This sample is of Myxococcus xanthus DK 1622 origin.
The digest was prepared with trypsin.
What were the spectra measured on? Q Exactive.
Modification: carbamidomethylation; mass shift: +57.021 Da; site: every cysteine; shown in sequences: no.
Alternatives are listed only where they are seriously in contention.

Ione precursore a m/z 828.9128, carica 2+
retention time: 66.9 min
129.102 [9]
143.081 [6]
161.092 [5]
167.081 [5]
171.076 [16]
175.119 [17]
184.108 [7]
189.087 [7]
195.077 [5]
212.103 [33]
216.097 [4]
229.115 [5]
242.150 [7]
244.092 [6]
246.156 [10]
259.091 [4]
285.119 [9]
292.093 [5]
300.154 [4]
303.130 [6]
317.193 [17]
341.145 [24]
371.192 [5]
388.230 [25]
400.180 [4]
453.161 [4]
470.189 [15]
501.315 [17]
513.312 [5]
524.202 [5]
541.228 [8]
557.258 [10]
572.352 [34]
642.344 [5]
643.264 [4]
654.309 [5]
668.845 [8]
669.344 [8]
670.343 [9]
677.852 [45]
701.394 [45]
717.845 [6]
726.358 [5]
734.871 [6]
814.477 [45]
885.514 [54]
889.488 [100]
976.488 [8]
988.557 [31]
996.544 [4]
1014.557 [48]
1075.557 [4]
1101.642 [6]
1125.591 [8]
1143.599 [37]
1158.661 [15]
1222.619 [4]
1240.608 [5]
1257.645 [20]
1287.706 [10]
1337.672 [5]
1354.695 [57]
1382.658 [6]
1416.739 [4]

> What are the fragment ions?
ion	m/z
y1 +R	175.119
y2 +A	246.156
y3 +A	317.193
y4 +A	388.230
y5 +L	501.315
y6 +A	572.352
y7 +E	701.394
y8 +L	814.477
y9 +A	885.514
y10 +E	1014.557
y11 +E	1143.599
y12 +N	1257.645
y13 +P	1354.695
y13++	677.852
y14++ +N	734.871
b2 +ST	189.087
b3 +N	303.130
b4 +P	400.180
b6 +NE	643.264
y10-H2O	996.544
y11-H2O	1125.591
y12-NH3	1240.608
y13-NH3	1337.672
y13-H2O++	668.845
y13-NH3++	669.344
y14-NH3++	726.358
b2-H2O	171.076
b3-H2O	285.119
a2	161.092
AA internal	143.081
NP-CO internal	184.108
NP internal	212.103
TN internal	216.097
NE internal	244.092
EE internal	259.091
PNE internal	341.145
PNEE internal	470.189
PNEEA internal	541.228
PNEEAL internal	654.309

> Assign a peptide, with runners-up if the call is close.
STNPNEEALEALAAAR (0.99)

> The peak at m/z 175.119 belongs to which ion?
The peak at m/z 175.119 is assigned to y1, which represents the last residue (R), charge 1+.